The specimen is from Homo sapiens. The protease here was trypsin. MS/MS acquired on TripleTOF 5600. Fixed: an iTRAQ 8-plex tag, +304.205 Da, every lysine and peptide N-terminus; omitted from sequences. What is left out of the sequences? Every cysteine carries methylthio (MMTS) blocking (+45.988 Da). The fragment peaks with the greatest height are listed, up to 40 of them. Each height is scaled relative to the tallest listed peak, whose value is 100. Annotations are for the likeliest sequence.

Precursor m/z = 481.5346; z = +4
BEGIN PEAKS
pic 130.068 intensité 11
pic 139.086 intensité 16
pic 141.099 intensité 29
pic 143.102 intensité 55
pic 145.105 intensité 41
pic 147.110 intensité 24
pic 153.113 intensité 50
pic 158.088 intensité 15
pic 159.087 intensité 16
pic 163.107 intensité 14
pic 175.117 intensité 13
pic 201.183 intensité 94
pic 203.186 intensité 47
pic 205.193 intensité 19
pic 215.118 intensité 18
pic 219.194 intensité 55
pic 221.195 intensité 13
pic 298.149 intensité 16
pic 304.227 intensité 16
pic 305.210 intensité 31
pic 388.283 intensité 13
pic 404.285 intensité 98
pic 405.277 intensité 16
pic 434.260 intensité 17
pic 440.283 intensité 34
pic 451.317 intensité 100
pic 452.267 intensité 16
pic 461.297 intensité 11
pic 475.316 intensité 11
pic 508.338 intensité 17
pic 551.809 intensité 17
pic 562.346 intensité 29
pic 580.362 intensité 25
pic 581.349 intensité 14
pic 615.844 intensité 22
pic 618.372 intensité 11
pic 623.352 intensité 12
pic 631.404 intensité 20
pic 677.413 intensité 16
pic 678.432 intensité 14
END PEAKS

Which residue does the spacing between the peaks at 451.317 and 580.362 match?
A residue mass of 129.043, that of glutamate (E), matches the observed gap of 129.045.

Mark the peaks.
404.285 b1, 451.317 y1, 475.316 b2, 551.809 b7 2+, 562.346 a3, 580.362 y2, 615.844 b8 2+

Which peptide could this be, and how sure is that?
- VADQLRDQLEK (99%)

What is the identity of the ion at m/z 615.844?
The identity of the m/z 615.844 peak is b8 2+: the first 8 residues (VADQLRDQ), charge 2+.

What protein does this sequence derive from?
Myosin-14 (MYH14, Q7Z406), residues 1881 to 1891.

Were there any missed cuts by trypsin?
Yes: after R6 (1 in all).